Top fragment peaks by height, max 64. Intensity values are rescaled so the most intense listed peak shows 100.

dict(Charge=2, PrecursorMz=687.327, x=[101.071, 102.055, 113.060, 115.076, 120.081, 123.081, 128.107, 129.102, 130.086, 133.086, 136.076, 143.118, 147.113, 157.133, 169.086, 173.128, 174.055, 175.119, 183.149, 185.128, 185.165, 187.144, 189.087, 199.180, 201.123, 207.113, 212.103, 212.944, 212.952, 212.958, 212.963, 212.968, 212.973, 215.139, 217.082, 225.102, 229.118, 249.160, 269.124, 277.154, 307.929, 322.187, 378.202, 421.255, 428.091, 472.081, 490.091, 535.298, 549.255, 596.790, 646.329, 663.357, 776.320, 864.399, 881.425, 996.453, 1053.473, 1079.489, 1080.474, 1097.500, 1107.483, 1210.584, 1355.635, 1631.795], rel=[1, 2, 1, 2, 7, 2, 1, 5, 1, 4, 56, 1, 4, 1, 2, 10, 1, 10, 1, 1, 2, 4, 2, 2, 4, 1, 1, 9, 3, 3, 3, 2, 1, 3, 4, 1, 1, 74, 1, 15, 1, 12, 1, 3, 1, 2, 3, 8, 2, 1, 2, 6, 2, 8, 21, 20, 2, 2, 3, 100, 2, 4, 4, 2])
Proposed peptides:
* YITDW(+31.99)QNVFR - 90%
Mods: dioxidation on W5
Matched intensity: 80%
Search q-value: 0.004
From protein: Programmed cell death protein 6 (PDCD6, O75340)
Measured neutral mass: 1372.639 Da
Ion assignments:
175.119  y1
322.187  y2
421.255  y3
535.298  y4
663.357  y5
881.425  y6
996.453  y7
1097.500  y8
549.255  y8 2+
1210.584  y9
277.154  b2
378.202  b3
646.329  y5-NH3
864.399  y6-NH3
1079.489  y8-H2O
1080.474  y8-NH3
596.790  y9-H2O 2+
249.160  a2
187.144  internal-IT-CO
189.087  internal-TD-CO
215.139  internal-IT
217.082  internal-TD
101.071  imm Q
120.081  imm F
136.076  imm Y

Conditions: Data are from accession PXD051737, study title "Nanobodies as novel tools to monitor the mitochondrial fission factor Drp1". Species of origin: Homo sapiens. Experimental condition: strain: U2OS; material: cell lysate pull-down (bound fraction); extract: nanotrap immunoprecipitation. Protease: trypsin. Data acquired on Q Exactive HF. Where isotope peaks gave a fragment's charge, it was converted to its singly charged m/z.